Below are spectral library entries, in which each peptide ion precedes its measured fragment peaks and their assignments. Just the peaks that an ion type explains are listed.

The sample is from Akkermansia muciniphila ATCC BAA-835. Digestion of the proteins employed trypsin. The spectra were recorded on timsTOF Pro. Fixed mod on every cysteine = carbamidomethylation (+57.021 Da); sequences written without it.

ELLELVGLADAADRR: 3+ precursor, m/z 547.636
215.140; 5 a2 / 243.133; 7 b2 / 331.225; 11 y2 / 338.205; 10 b3-H2O / 356.219; 3 b3 / 387.696; 6 y7 2+ / 444.237; 2 y8 2+ / 444.741; 2 y8 2+ iso1
467.245; 6 b4-H2O / 485.261; 3 b4 / 500.256; 5 y4-NH3 / 571.299; 2 y5-NH3 / 588.315; 9 y5 / 686.313; 2 y6-NH3 / 690.888; 3 y13-H2O 2+ / 756.375; 3 y7-H2O
757.351; 10 y7-NH3 / 774.375; 3 y7 / 926.468; 3 y9-H2O / 944.487; 40 y9 / 1043.561; 59 y10 / 1156.641; 88 y11 / 1267.670; 25 y12-H2O / 1285.684; 96 y12
1398.767; 100 y13
How sure: 99%

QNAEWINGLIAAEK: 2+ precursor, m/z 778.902
243.108; 5 b2 / 258.146; 3 y2-H2O / 285.153; 5 ING internal / 297.116; 7 b3-NH3 / 314.144; 9 b3 / 347.191; 4 y3 / 400.221; 2 y4-H2O / 418.229; 11 y4
425.177; 3 b4-H2O / 426.161; 13 b4-NH3 / 443.189; 11 b4 / 531.307; 8 y5 / 557.813; 3 y10 2+ / 629.261; 12 b5 / 644.391; 2 y6 / 701.417; 12 y7
706.370; 2 y13-NH3 2+ / 725.317; 6 b6-NH3 / 742.351; 5 b6 / 798.430; 3 y8-NH3 / 815.459; 32 y8 / 928.537; 15 y9 / 1114.622; 16 y10 / 1556.804; 100 precursor
How sure: 99%

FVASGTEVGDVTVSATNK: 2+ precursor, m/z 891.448
219.150; 2 a2 / 247.144; 3 b2 / 318.180; 3 b3 / 362.203; 3 y3 / 387.198; 1 b4-H2O / 405.212; 4 b4 / 433.240; 2 y4 / 462.238; 1 b5
520.271; 11 y5 / 563.280; 3 b6 / 619.333; 3 y6 / 674.312; 4 b7-H2O / 692.322; 7 b7 / 720.386; 7 y7 / 763.393; 1 a8 / 768.378; 8 y16 2+
773.378; 3 b8-H2O / 791.392; 10 b8 / 819.454; 4 y8 / 848.405; 1 b9 / 934.485; 2 y9 / 963.436; 2 b10 / 991.502; 11 y10 / 1062.506; 2 b11
1090.570; 6 y11 / 1219.620; 2 y12 / 1320.667; 1 y13 / 1446.703; 2 y15-H2O / 1464.710; 8 y15 / 1517.728; 4 y16-H2O / 1535.750; 16 y16 / 1781.888; 100 precursor
How sure: 99%

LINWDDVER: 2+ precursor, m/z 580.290
199.182; 2 a2 / 227.176; 3 b2 / 273.135; 3 NW-CO internal / 301.129; 2 NW internal / 304.160; 2 y2 / 341.218; 7 b3 / 403.229; 5 y3 / 518.255; 11 y4
531.182; 1 NWDD internal / 633.281; 30 y5 / 802.336; 2 y6-NH3 / 819.360; 32 y6 / 916.376; 12 y7-NH3 / 933.405; 100 y7 / 1029.462; 4 y8-NH3 / 1046.487; 9 y8
1159.571; 5 precursor
How sure: 99%

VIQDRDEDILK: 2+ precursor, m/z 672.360
260.196; 2 y2 / 373.282; 2 y3 / 617.350; 1 y5 / 727.373; 2 b6 / 856.412; 1 b7 / 971.439; 10 b8 / 1084.525; 3 b9 / 1131.562; 2 y9
1343.714; 100 precursor
How sure: 99%